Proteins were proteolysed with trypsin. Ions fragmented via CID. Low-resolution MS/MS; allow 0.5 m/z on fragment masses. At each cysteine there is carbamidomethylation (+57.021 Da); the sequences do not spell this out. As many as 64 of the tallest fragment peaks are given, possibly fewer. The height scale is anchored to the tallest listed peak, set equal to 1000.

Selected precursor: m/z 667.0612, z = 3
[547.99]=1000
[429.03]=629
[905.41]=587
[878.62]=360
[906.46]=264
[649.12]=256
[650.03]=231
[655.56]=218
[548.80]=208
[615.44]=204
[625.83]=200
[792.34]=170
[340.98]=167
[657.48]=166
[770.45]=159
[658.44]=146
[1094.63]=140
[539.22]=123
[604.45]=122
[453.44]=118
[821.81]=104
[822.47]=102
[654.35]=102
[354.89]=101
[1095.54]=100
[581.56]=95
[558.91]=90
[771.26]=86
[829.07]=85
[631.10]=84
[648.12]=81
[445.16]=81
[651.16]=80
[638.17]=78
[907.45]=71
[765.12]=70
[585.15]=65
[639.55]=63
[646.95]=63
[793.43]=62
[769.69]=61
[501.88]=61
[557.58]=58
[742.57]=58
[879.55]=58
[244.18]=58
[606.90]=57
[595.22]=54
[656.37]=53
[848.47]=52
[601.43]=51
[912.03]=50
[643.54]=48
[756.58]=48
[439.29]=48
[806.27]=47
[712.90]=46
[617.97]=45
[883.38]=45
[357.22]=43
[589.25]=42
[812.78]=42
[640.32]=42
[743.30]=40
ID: GVTIAHGGVIPNINSVLLPK
Confidence in the match: possible, 50%
Lower-ranked matches: GVTIAHGGVLPNINSVLLPK - possible, 50%
The I/L forms fit the peaks equally well.
Peak assignments, taking the likeliest candidate:
244.18 → y2
357.22 → y3
453.44 → b10^2
501.88 → b11^2
547.99 → y10^2
558.91 → b12^2
581.56 → y17^3
604.45 → y11^2
615.44 → b13^2
648.12 → y19^3
654.35 → y12^2
770.45 → y7
771.26 → y7 iso1
792.34 → b9
793.43 → b9 iso1
821.81 → b17^2
878.62 → b18^2
883.38 → y8
905.41 → b10
906.46 → b10 iso1
1094.63 → y10
1095.54 → y10 iso1